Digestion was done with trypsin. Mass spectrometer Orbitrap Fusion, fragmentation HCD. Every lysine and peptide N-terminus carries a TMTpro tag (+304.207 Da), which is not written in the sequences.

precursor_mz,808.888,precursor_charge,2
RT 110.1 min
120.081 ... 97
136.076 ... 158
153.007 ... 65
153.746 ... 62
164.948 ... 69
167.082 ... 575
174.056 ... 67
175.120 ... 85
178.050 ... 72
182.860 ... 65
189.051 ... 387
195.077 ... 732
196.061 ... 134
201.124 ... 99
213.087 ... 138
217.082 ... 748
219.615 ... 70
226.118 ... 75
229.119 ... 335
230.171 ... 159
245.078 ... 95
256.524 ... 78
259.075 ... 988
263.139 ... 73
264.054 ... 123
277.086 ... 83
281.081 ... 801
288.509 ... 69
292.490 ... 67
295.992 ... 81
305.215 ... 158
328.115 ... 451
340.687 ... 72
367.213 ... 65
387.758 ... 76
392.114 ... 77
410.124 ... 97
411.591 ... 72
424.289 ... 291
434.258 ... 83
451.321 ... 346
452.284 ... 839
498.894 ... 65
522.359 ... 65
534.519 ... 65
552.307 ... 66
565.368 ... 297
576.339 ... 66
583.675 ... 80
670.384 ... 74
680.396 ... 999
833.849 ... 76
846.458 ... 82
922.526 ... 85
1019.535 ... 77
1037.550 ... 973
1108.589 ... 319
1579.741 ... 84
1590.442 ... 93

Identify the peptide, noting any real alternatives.
FLDELDAVEM[+15.9949]D
Conf.: 0.99

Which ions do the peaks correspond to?
Imm-F: 120.081
y2-CH4SO: 217.082
y2: 281.081
cleaved tag: 305.215
y3-H2O: 392.114
y3: 410.124
a1: 424.289
b1: 452.284
b2: 565.368
b3: 680.396
b5: 922.526
b6-H2O: 1019.535
b6: 1037.550
b7: 1108.589

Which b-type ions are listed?
b1, b2, b3, b5, b6 and b7.